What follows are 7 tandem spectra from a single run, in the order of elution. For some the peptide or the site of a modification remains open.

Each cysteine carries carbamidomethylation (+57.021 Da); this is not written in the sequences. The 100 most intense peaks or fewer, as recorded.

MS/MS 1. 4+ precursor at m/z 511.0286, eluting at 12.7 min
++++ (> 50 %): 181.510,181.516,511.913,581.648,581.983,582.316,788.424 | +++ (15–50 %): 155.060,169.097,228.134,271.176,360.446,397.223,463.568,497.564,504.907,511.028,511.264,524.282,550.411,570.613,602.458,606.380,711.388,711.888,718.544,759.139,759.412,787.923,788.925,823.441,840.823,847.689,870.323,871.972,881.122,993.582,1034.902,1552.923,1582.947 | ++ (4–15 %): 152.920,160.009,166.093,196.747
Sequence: LGGAPAGPAGTGKTETTKDLAK - 60% / anything else - 40%
Fragment assignments:
581.648: y18^3+
581.983: y18^3+ isotope
582.316: y18^3+ 2nd isotope
228.134: b3
823.441: y17^2+
759.412: y15^2+
511.028: parent^4+
787.923: y16^2+
871.972: y18^2+
524.282: b7

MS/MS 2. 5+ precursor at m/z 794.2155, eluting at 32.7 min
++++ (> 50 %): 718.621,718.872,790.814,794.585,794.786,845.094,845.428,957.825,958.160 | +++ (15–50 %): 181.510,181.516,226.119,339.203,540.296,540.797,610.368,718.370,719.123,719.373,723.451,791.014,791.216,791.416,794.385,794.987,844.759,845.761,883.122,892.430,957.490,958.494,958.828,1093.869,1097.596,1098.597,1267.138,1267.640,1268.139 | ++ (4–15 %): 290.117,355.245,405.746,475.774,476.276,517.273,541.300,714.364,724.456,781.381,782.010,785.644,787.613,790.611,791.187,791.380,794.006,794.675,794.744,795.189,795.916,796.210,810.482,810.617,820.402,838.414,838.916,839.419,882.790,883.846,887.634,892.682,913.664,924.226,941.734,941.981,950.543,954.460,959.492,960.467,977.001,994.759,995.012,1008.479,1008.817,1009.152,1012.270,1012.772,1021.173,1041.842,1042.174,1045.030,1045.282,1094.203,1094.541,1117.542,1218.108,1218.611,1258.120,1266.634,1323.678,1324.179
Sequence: RVVPSAISGTEPQLPPLDFVLLSHNHYDHLDTGSVR - 60% / anything else - 40%
Fragment assignments:
958.160: y25^3+ 2nd isotope
957.825: y25^3+ isotope
845.428: y22^3+ 2nd isotope
790.814: parent-NH3^5+
845.094: y22^3+ isotope
791.014: parent-NH3^5+ isotope
844.759: y22^3+
957.490: y25^3+
958.494: y25^3+ 3rd isotope
791.216: parent-NH3^5+ 2nd isotope
723.451: b7
1097.596: b11
845.761: y22^3+ 3rd isotope
339.203: int PQL
540.296: b11-H2O^2+
610.368: b6
1098.597: b11 isotope
791.416: parent-NH3^5+ 3rd isotope
540.797: b11-H2O^2+ isotope
475.774: b10-H2O^2+
405.746: b8^2+
1266.634: y22^2+
355.245: b3
790.611: parent-H2O^5+
724.456: b7 isotope
810.482: b8
1258.120: y22-NH3^2+
950.543: b10-H2O
476.276: b10-H2O^2+ isotope
1218.611: y21^2+ isotope
1218.108: y21^2+
541.300: b11-H2O^2+ 2nd isotope

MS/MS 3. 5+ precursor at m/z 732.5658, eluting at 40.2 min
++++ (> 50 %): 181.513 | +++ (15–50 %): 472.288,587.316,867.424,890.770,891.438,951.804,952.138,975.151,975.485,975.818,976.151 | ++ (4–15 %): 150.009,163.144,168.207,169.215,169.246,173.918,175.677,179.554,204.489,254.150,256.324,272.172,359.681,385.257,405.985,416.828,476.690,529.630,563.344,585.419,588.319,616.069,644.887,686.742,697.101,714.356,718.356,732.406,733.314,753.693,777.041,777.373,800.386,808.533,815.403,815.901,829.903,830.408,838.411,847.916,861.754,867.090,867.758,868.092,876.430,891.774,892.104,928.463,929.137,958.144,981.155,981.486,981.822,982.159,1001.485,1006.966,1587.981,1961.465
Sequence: ASIAGLFPNRDCFTLVRPMHDEAALSAMDSLPR - 90%
Matched intensity: 32%
Taxon: Chlamydomonas reinhardtii
Fragment assignments:
587.316: y5
472.288: y4
867.424: b23^3+ isotope
890.770: b24^3+
867.090: b23^3+
385.257: y3
272.172: y2
867.758: b23^3+ 2nd isotope
718.356: y6
982.159: b27^3+ 3rd isotope
981.155: b27^3+
981.822: b27^3+ 2nd isotope
588.319: y5 isotope
876.430: y8
928.463: b25^3+
359.681: y6^2+
981.486: b27^3+ isotope
254.150: b3-H2O
868.092: b23^3+ 3rd isotope

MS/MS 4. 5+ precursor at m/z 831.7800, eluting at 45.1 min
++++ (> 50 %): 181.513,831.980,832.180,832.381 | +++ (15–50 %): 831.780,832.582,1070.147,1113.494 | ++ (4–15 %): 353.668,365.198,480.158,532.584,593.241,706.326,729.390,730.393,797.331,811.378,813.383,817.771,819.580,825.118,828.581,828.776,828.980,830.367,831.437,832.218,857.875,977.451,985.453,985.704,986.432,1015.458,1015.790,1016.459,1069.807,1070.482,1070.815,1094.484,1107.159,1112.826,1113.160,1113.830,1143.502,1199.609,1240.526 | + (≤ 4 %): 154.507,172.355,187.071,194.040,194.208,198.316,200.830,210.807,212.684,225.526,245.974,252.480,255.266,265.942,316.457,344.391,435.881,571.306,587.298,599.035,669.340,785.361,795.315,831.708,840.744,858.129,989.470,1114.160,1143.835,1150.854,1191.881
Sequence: AM[+15.9949]NM[+15.9949]LLLEYDEDEEHFVSEYEKAHPLEMPSALADR - 90%
Matched intensity: 51%
Taxon: Chlamydomonas reinhardtii
Fragment assignments:
832.180: parent^5+ 2nd isotope
832.381: parent^5+ 3rd isotope
831.980: parent^5+ isotope
831.780: parent^5+
1113.494: y28^3+ 2nd isotope
1113.160: y28^3+ isotope
729.390: y7
1015.790: y26^3+ isotope
1113.830: y28^3+ 3rd isotope
1112.826: y28^3+
706.326: b6
365.198: y7^2+
1199.609: y11
480.158: b4
730.393: y7 isotope
1015.458: y26^3+
593.241: b5
1094.484: b9-NH3
1069.807: y27^3+
989.470: y9

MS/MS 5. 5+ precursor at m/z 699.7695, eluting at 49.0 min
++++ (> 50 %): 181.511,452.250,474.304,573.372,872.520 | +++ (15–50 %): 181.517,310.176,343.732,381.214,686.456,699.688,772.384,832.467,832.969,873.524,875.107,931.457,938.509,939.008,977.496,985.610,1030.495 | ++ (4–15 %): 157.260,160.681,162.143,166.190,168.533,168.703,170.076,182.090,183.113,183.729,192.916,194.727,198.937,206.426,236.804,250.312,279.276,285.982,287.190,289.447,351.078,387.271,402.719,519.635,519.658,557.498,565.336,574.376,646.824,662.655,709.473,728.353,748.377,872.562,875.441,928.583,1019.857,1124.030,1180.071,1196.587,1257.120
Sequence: [-17.0265]-QVVAAISSPDKAALKECAEQNTSQLGEIVSLVR - 90%
Matched intensity: 43%
Taxon: Chlamydomonas reinhardtii
Fragment assignments:
474.304: y4
573.372: y5
452.250: b5
872.520: y8
310.176: b3
381.214: b4
686.456: y6
985.610: y9
343.732: y6^2+
873.524: y8 isotope
977.496: y27^3+
875.107: b25^3+
387.271: y3
565.336: b6
875.441: b25^3+ isotope
287.190: y5^2+
574.376: y5 isotope
183.113: a2

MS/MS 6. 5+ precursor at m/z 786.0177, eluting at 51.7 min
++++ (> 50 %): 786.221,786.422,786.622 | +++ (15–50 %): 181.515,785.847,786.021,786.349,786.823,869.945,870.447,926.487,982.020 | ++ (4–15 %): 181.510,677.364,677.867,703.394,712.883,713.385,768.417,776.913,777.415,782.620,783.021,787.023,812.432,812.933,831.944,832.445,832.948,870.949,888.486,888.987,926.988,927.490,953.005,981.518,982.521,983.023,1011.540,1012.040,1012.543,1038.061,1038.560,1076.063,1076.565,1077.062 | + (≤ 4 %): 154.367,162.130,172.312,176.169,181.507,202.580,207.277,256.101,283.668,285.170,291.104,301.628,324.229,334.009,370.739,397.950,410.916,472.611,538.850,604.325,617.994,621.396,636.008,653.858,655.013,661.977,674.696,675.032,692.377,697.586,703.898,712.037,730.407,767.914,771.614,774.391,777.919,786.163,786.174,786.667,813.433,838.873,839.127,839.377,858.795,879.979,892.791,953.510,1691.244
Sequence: ATTNIKELHAQVVEQIEGLLDAQAAALRTEEHSALR - 90%
Matched intensity: 77%
Taxon: Chlamydomonas reinhardtii
Fragment assignments:
786.422: parent^5+ 2nd isotope
786.221: parent^5+ isotope
786.622: parent^5+ 3rd isotope
786.021: parent^5+
869.945: y16^2+
870.447: y16^2+ isotope
982.020: b18^2+ isotope
926.487: y17^2+
776.913: y14^2+
981.518: b18^2+
926.988: y17^2+ isotope
1012.040: y19^2+ isotope
831.944: b15^2+
712.883: y13^2+
870.949: y16^2+ 2nd isotope
982.521: b18^2+ 2nd isotope
713.385: y13^2+ isotope
1011.540: y19^2+
812.933: y15^2+ isotope
812.432: y15^2+
927.490: y17^2+ 2nd isotope
1076.063: y20^2+
677.867: y12^2+ isotope
677.364: y12^2+
888.987: b16^2+ isotope
953.005: b17^2+
768.417: b21^3+
1012.543: y19^2+ 2nd isotope
832.948: b15^2+ 2nd isotope
777.415: y14^2+ isotope
888.486: b16^2+
832.445: b15^2+ isotope
703.394: b13^2+
1038.560: b19^2+ isotope
1038.061: b19^2+
782.620: parent-NH3^5+
983.023: b18^2+ 3rd isotope
1077.062: y20^2+ 2nd isotope
1076.565: y20^2+ isotope
813.433: y15^2+ 2nd isotope
777.919: y14^2+ 2nd isotope
703.898: b13^2+ isotope
653.858: b12^2+
953.510: b17^2+ isotope
604.325: b11^2+
617.994: y17^3+
767.914: b14^2+
675.032: y19^3+ isotope
692.377: b19^3+
674.696: y19^3+
879.979: b16-NH3^2+

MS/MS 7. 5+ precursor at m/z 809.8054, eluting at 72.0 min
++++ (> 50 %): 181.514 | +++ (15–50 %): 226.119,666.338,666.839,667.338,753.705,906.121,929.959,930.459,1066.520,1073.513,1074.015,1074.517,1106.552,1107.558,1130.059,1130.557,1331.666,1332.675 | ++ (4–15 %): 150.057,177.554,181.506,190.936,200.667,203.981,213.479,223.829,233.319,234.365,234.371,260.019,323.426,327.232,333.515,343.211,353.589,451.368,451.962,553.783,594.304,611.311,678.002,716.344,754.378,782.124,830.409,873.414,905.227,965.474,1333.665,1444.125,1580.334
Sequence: TEGAAGGAGTRREDVVM[+15.9949]AIATDLLDQVPQPFNLEEVMK - 60% / anything else - 40%
Fragment assignments:
666.338: y11^2+
1331.666: y11
1073.513: b22^2+
1074.015: b22^2+ isotope
1106.552: y9
1332.675: y11 isotope
1074.517: b22^2+ 2nd isotope
1130.557: b23^2+ isotope
666.839: y11^2+ isotope
1130.059: b23^2+
1107.558: y9 isotope
930.459: b19^2+ isotope
667.338: y11^2+ 2nd isotope
929.959: b19^2+
753.705: b23^3+
553.783: y9^2+
965.474: b20^2+
873.414: b18^2+

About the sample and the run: Source species: Chlamydomonas reinhardtii. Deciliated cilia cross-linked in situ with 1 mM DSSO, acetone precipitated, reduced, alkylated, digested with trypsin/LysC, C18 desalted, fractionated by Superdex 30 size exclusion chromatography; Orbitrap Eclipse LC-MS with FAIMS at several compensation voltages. Sample details: strain: CC-4422 (dhc1b-3, mt+); genotype: dhc1b-3 temperature-sensitive dynein-2 heavy chain mutant; material: cilia; treatment: 34 °C for 10 hours, in situ DSSO cross-linking; medium: Tris-acetate-phosphate (TAP); extract: DSSO cross-linked peptides, size exclusion chromatography fraction; fraction: SEC A3. Protease used: trypsin. Recorded on Orbitrap Eclipse.